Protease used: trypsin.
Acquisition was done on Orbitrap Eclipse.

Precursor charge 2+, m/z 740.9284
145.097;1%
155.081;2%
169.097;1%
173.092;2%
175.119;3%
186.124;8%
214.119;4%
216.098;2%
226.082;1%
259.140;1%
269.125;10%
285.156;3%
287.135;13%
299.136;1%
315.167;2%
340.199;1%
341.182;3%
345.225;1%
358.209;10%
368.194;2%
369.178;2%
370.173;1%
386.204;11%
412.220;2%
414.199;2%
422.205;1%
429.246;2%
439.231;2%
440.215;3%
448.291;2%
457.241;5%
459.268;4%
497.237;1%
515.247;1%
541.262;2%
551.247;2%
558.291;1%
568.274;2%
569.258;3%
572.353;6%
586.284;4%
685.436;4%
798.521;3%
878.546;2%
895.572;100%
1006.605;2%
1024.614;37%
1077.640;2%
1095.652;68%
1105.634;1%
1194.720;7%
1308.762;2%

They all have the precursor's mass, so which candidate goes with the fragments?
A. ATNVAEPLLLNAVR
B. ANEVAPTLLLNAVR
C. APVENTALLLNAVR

It is A, ATNVAEPLLLNAVR. b and y ion matches: 17 for A, 7 for B and 7 for C.

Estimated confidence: confident, 99%
Annotated peaks:
a(2) 145.10
b(2)-18 155.08
b(2) 173.09
y(1) 175.12
internal NV-28 186.12
internal NV 214.12
internal TN 216.10
a(3) 259.14
b(3)-18 269.13
internal NVA 285.16
b(3) 287.14
internal TNV 315.17
y(3) 345.23
a(4) 358.21
b(4)-18 368.19
b(4)-17 369.18
b(4) 386.20
internal NVAE 414.20
a(5) 429.25
b(5)-18 439.23
b(5)-17 440.22
y(8)(2+) 448.29
b(5) 457.24
y(4) 459.27
a(6) 558.29
b(6)-18 568.27
b(6)-17 569.26
y(5) 572.35
b(6) 586.28
y(6) 685.44
y(7) 798.52
y(8)-17 878.55
y(8) 895.57
y(9)-18 1006.61
y(9) 1024.61
y(10)-18 1077.64
y(10) 1095.65
y(11) 1194.72
y(12) 1308.76